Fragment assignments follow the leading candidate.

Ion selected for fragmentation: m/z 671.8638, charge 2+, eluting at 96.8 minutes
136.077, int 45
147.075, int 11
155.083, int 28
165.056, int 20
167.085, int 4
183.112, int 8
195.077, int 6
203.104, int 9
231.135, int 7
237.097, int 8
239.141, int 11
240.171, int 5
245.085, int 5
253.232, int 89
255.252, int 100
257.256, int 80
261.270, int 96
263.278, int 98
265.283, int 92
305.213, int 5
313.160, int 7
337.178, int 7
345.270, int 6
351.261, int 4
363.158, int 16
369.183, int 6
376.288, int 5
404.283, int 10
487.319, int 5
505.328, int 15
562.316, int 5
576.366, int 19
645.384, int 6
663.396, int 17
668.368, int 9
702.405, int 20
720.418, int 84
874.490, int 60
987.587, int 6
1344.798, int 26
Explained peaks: 404.28 -> b1, 505.33 -> b2, 576.37 -> b3, 663.40 -> b4, 720.42 -> b5, 874.49 -> b7, 487.32 -> b2-H2O, 645.38 -> b4-H2O, 702.41 -> b5-H2O, 376.29 -> a1, 136.08 -> immonium Y, 305.21 -> whole tag
Peptide call: (tmtpro)-VTASGPGLSSY
Confidence: very high
Not ruled out: none in contention
Mods: a TMTpro tag on the N-terminus | Theoretical neutral mass: 1341.7101 Da | Error: +2.2 ppm | Explained intensity: 27%

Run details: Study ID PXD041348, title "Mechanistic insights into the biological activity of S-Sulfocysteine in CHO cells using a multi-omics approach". Material from Cricetulus griseus was analysed. The sample: run type: fraction series; strain: CHO-K1 GS; material: cells; extract: tryptic peptides, high pH reversed-phase fraction; fraction: fraction 2. Enzyme: trypsin. Spectra were acquired on timsTOF Pro.